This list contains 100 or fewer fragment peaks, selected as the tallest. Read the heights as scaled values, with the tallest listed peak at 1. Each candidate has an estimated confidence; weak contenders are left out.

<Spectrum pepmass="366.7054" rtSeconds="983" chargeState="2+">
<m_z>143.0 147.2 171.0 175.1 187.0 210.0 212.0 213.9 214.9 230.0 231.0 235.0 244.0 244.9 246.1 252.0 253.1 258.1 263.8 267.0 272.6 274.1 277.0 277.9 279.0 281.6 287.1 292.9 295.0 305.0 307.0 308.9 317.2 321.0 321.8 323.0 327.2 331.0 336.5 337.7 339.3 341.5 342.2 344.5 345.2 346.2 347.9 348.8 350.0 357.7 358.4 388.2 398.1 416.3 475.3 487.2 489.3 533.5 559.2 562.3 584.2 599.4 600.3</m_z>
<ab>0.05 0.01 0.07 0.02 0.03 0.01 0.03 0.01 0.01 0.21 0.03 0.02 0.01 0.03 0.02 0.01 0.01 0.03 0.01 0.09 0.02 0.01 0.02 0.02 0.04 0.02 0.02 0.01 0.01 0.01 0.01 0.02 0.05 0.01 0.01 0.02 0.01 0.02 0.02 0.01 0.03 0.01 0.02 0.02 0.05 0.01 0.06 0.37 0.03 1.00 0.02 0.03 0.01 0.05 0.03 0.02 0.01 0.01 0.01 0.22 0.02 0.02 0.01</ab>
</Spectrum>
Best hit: GLSSAAAR [99%]
Matched intensity: 54%; Bond coverage: 4 of 7; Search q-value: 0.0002; Source protein: Carboxysome shell protein (BAE27_10680, A0A1E7YL28); Location: 137-144; Taxon: Acidithiobacillus caldus; Observed mass: 731.396 Da; Order taken from the database: G1-L2, A6-R8
Peaks accounted for:
| m/z | ion |
|---|---|
| 171.0 | b2 |
| 230.0 | a3 or y5-NH3^2+ |
| 258.1 | b3 |
| 317.2 | y3 |
| 345.2 | b4 |
| 357.7 | prec-H2O^2+ |
| 416.3 | b5 |
| 475.3 | y5 |
| 562.3 | y6 |

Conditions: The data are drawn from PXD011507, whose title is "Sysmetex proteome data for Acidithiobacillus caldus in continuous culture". The sample comes from Acidithiobacillus caldus. Conditions of this sample: strain: DSM 8584; genome: GCF_000175575.2; setting: axenic continuous culture, 38 °C; medium: Mackintosh basal salt medium with 5 mM potassium tetrathionate, pH 2.0. Peptides were produced with trypsin as the protease. Spectra from LTQ Orbitrap Elite, fragmentation method CID. MS2 resolution: low (0.5 m/z tolerance).